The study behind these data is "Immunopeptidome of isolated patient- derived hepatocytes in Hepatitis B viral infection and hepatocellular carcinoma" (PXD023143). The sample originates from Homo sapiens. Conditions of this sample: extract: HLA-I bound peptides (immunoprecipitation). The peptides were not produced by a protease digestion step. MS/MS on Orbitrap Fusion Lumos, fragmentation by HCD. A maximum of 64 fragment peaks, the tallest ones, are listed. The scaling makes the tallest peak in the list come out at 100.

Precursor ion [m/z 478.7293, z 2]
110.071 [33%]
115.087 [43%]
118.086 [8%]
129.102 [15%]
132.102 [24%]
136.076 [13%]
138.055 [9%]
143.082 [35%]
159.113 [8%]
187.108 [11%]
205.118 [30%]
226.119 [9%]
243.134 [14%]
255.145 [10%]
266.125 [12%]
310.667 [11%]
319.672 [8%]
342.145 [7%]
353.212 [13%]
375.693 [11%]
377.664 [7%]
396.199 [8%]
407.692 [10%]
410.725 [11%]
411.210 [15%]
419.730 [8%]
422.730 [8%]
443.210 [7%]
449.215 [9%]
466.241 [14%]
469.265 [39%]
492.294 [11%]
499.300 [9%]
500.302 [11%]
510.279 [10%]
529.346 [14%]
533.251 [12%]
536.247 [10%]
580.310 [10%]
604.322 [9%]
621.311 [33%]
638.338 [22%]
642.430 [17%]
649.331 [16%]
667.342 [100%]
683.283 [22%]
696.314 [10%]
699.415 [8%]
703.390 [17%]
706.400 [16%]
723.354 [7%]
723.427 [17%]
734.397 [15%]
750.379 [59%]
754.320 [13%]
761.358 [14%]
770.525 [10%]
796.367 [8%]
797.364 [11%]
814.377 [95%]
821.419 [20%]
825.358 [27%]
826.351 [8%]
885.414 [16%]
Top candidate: AAM(ox)SRYEL, almost certain, 99%
Mods: oxidation on M3
Monoisotopic mass: 955.4433 Da
Error: +0.8 ppm
Matched intensity: 53%
Protein's organism: Homo sapiens
Residues whose order the peaks leave open: none
Explained peaks: 115.087 a(2) | 132.102 y(1) | 136.076 imm Y | 143.082 b(2) | 226.119 b(3)-64 | 243.134 y(2)-18 | 375.693 y(6)-64(2+) | 407.692 y(6)(2+) | 411.210 y(7)-64(2+) | 443.210 y(7)(2+) | 449.215 internal RYE | 533.251 b(5) | 536.247 internal SRYE | 580.310 y(4) | 649.331 y(5)-18 | 667.342 y(5) | 696.314 b(6) | 750.379 y(6)-64 | 761.358 b(7)-64 | 796.367 y(6)-18 | 797.364 a(7) | 814.377 y(6) | 821.419 y(7)-64 | 825.358 b(7) | 885.414 y(7)